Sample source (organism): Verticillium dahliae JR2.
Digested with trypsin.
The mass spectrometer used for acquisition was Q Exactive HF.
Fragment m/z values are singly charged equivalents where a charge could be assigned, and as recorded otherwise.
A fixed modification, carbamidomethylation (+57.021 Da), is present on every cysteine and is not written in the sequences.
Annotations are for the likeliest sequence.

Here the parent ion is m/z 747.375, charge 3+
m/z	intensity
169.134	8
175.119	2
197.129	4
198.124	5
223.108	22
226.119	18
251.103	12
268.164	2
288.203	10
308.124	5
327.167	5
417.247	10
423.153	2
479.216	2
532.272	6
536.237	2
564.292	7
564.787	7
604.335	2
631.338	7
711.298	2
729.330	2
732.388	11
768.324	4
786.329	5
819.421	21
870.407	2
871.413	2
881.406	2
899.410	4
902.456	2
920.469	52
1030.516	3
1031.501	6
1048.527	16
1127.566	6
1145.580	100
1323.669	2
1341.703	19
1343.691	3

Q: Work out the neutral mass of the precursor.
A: From (m/z − 1.00728) × 3 we get 2239.103 Da.

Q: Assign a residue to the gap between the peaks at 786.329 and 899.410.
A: Observed 113.081, residue mass 113.084, matched to leucine or isoleucine (L/I).

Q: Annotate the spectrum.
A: 175.119 -> y_1 +R, 288.203 -> y_2 +L, 417.247 -> y_3 +E, 532.272 -> y_4 +D, 631.338 -> y_5 +V, 732.388 -> y_6 +T, 819.421 -> y_7 +S, 920.469 -> y_8 +T, 1048.527 -> y_9 +Q, 1145.580 -> y_10 +P, 1341.703 -> y_12 +PV, 251.103 -> b_2 +SY, 479.216 -> b_4 +LD, 786.329 -> b_7 +SYG, 899.410 -> b_8 +I, 902.456 -> y_8-H2O, 1030.516 -> y_9-H2O, 1031.501 -> y_9-NH3, 1127.566 -> y_10-H2O, 564.292 -> y_10-H2O²⁺, 711.298 -> b_6-H2O, 768.324 -> b_7-H2O, 881.406 -> b_8-H2O, 223.108 -> a_2, 169.134 -> PV-CO internal, 197.129 -> PV internal, 198.124 -> PQ-CO internal, 226.119 -> PQ internal, 268.164 -> GIP internal, 308.124 -> SYG internal, 327.167 -> PQT internal, 423.153 -> DSYG internal

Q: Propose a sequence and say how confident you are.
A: SYLDSYGIPVPQTSTVDELR (confidence 99%)

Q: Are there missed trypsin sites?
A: Count: 0.